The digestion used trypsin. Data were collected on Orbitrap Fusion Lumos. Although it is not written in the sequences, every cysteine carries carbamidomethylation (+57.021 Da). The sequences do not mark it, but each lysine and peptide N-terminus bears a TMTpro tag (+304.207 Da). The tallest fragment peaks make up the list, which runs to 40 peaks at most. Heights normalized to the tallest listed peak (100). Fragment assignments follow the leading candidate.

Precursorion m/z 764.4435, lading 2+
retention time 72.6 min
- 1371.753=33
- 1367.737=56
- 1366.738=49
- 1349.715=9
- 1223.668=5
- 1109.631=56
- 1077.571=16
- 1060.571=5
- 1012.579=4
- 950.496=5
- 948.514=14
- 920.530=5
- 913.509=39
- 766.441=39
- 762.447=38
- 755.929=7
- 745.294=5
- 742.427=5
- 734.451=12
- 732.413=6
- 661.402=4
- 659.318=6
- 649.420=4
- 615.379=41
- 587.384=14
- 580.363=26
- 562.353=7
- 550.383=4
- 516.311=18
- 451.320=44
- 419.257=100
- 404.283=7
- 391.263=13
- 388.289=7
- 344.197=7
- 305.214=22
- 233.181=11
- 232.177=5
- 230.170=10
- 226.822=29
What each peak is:
  451.320 y1
  580.363 y2
  766.441 y3
  913.509 y4
  1012.579 y5
  1109.631 y6
  419.257 b1
  516.311 b2
  615.379 b3
  762.447 b4
  1077.571 b6
  562.353 y2-H2O
  391.263 a1
  587.384 a3
  734.451 a4
  755.929 precursor-NH3^2
  344.197 int. PVF
  659.318 int. PVFWE
  305.214 intact tag
Putative peptide: NPVFWEK, confident, 99%
Mods: only the fixed ones; Calculated mass: 1526.8742 Da; Error: -1.2 ppm; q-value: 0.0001; Order not shown by the fragments: none